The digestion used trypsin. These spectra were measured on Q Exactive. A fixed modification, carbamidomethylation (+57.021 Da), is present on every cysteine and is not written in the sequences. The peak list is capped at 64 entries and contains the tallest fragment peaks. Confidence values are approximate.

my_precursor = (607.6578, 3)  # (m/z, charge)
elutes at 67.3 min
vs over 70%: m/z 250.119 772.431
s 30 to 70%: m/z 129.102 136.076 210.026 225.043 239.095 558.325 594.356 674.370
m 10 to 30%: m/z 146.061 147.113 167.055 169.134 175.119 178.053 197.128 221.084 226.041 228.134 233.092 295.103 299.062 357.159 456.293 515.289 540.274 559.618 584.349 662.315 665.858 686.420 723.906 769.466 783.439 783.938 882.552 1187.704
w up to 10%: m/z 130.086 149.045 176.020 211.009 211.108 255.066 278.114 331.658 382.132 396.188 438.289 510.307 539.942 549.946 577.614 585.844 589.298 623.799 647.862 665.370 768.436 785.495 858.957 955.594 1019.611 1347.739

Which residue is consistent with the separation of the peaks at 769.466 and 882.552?
Peak-to-peak difference 113.086; matches leucine or isoleucine (L/I), residue mass 113.084.

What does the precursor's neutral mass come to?
1819.952 Da, i.e. (m/z − 1.00728) × 3.

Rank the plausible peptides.
NYPVCPAHLGKQPIAR
Probability correct: 99%
Alternative assignments: none found

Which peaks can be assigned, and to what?
175.119 y(1) | 456.293 y(4) | 584.349 y(5) | 769.466 y(7) | 882.552 y(8) | 1019.611 y(9) | 510.307 y(9)++ | 1187.704 y(11) | 594.356 y(11)++ | 1347.739 y(12) | 674.370 y(12)++ | 723.906 y(13)++ | 772.431 y(14)++ | 515.289 y(14)+++ | 278.114 b(2) | 585.844 y(11)-NH3++ | 665.858 y(12)-NH3++ | 357.159 b(3)-H2O | 250.119 a(2) | 169.134 PV-CO internal | 197.128 PV internal | 136.076 Y immonium